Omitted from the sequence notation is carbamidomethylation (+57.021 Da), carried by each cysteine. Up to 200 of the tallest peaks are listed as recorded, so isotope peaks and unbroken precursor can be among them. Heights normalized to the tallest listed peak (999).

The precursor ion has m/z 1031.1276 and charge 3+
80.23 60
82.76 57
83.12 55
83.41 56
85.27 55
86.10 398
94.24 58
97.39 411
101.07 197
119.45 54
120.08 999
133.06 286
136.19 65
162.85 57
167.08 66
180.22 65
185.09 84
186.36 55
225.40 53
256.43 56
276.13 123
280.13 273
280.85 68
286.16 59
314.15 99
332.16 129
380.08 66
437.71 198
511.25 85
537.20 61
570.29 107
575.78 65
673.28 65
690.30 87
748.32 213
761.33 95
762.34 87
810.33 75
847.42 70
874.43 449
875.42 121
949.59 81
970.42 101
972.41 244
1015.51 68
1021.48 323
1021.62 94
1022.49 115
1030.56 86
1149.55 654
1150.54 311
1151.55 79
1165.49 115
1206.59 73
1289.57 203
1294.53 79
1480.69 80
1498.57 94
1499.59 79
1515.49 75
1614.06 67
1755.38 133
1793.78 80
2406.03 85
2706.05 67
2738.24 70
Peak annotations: y(1)+ at 133.06, y(2)+ at 280.13, y(6)+ at 748.32, y(10)+ at 1165.49, y(11)+ at 1294.53, y(13)+ at 1498.57, b(5)+ at 690.30, b(6)+ at 761.33, b(7)+ at 874.43, b(7)++ at 437.71, b(8)+ at 1021.48, b(8)++ at 511.25, b(9)+ at 1149.55, b(12)+ at 1480.69, b(5)-NH3+ at 673.28, PS-H2O internal at 167.08, PS internal at 185.09, FQ internal at 276.13, PSF-H2O internal at 314.15, PSF internal at 332.16, L/I immonium at 86.10, Q immonium at 101.07, F immonium at 120.08, b(6)+ isotope at 762.34, b(7)+ isotope at 875.42, b(8)+ isotope at 1022.49
Top candidate: FRCPEALFQPSFLGM(ox)ESCGIHETTFN
How sure: 0.90
Chemical formula: C136H199N35O42S3
Intensity explained: 60%
Backbone bonds with an ion: 12 of 25
Precursor neutral mass: 3090.361 Da
Specificity: one end was not made by the enzyme

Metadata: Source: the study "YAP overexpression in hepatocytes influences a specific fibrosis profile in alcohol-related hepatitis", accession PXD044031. The origin of the sample is Homo sapiens. Liver homogenised in RIPA buffer; soluble supernatant and insoluble pellet (re-extracted in RIPA) fractions; eFASP trypsin digestion; LC-MS/MS on Q Exactive Plus; MaxQuant label-free quantification. Sample details: material: liver tissue; extract: insoluble fraction (RIPA pellet re-extraction). Digestion was done with trypsin. The spectra come from Q Exactive Plus, and fragmentation was by HCD.